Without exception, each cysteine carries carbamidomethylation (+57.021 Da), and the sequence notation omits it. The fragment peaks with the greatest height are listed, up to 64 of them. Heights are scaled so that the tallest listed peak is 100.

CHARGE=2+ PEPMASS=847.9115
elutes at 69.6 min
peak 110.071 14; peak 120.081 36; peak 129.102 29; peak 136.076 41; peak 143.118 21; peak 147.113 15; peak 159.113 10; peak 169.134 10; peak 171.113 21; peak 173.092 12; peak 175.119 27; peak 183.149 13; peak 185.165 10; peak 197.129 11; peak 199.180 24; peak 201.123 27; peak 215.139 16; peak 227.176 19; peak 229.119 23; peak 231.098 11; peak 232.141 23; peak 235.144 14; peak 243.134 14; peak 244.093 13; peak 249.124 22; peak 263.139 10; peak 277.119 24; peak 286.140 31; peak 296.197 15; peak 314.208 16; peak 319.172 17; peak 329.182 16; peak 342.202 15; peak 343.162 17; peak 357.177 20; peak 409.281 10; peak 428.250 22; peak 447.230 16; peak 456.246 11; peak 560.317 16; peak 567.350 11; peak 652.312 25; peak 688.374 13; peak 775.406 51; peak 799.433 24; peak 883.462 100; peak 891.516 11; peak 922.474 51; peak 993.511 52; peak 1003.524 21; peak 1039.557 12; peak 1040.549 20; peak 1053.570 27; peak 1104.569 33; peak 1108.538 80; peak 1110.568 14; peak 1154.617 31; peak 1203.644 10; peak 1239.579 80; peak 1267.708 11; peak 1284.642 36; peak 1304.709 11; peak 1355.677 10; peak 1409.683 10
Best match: VADGLMDAFSQLQSGR - very high
Mods: none
Elemental formula: C71H115N21O25S
Theoretical neutral mass: 1693.8094 Da
Intensity explained: 44%
Bond coverage: 14 of 15
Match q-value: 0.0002
Neutral mass: 1693.808 Da
Peptide ends: one end was not made by the enzyme
Stretches of unproven order: V1-A2
Annotated peaks: 175.119 -> y1 | 232.141 -> y2 | 319.172 -> y3 | 447.230 -> y4 | 560.317 -> y5 | 688.374 -> y6 | 775.406 -> y7 | 922.474 -> y8 | 993.511 -> y9 | 1108.538 -> y10 | 1239.579 -> y11 | 1409.683 -> y13 | 171.113 -> b2 | 286.140 -> b3 | 343.162 -> b4 | 456.246 -> b5 | 143.118 -> a2 | 428.250 -> a5 | 244.093 -> internal ADG | 329.182 -> internal SQL | 357.177 -> internal ADGL | 120.081 -> imm(F)

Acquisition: The proteins had been digested by trypsin. Instrument used: Orbitrap Exploris 480. Fragmentation used: HCD.